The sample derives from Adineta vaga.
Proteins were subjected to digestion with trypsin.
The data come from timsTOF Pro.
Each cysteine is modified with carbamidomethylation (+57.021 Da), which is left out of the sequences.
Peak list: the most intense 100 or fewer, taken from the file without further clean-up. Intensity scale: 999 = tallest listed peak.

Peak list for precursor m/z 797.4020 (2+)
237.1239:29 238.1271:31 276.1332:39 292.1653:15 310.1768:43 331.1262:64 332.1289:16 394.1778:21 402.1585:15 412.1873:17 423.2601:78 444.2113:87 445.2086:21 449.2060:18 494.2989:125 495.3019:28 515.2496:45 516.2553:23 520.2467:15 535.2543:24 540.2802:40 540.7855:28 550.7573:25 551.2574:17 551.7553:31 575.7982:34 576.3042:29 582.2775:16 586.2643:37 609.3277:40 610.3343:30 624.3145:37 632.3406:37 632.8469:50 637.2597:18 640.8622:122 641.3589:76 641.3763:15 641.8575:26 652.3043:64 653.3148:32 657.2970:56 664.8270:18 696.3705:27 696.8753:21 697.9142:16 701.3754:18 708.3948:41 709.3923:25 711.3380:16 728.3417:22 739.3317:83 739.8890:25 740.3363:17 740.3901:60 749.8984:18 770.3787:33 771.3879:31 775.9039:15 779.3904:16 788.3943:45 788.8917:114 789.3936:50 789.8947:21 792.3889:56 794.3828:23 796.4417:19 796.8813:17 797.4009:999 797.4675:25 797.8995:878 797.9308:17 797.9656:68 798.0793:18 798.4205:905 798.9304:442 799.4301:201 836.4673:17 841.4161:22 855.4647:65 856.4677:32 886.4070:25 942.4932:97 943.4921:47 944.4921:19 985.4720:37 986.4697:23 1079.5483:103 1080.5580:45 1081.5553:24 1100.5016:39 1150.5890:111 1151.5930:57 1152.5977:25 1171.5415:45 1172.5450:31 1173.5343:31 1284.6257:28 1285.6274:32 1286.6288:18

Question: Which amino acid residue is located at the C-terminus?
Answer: Lysine, K.

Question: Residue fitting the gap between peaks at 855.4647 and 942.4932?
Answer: The gap comes to 87.0285. The residue that fits is serine (S), residue mass 87.0320.

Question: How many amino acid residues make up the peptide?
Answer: 14 amino acid residues.

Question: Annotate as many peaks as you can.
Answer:
292.1653 → y2-H2O
310.1768 → y2
331.1262 → b3
332.1289 → b3 isotope
423.2601 → y3
444.2113 → b4
449.2060 → SFVD internal
494.2989 → y4
495.3019 → y4 isotope
515.2496 → b5
516.2553 → b5 isotope
540.2802 → y9++
540.7855 → y9++ isotope
550.7573 → b10++
551.2574 → b10++ isotope
575.7982 → y10++
576.3042 → y10++ isotope
609.3277 → y5
610.3343 → y5 isotope
624.3145 → a6
632.3406 → y11++
632.8469 → y11++ isotope
652.3043 → b6
696.3705 → y12++
696.8753 → y12++ isotope
708.3948 → y6
709.3923 → y6 isotope
739.3317 → b7
739.8890 → y13++
740.3363 → b7 isotope
788.3943 → parent-H2O++
788.8917 → parent-NH3++
789.3936 → parent-NH3++ isotope
789.8947 → parent-NH3++ 2nd isotope
797.4009 → parent++
797.8995 → parent++ isotope
855.4647 → y7
856.4677 → y7 isotope
886.4070 → b8
942.4932 → y8
943.4921 → y8 isotope
944.4921 → y8 2nd isotope
985.4720 → b9
986.4697 → b9 isotope
1079.5483 → y9
1080.5580 → y9 isotope
1081.5553 → y9 2nd isotope
1100.5016 → b10
1150.5890 → y10
1151.5930 → y10 isotope
1152.5977 → y10 2nd isotope
1171.5415 → b11
1172.5450 → b11 isotope
1284.6257 → b12
1285.6274 → b12 isotope
1286.6288 → b12 2nd isotope

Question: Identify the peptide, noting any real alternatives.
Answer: DSQIAHSFVDALYK
Confidence in the match: high, 99%
Lower-ranked matches: n/a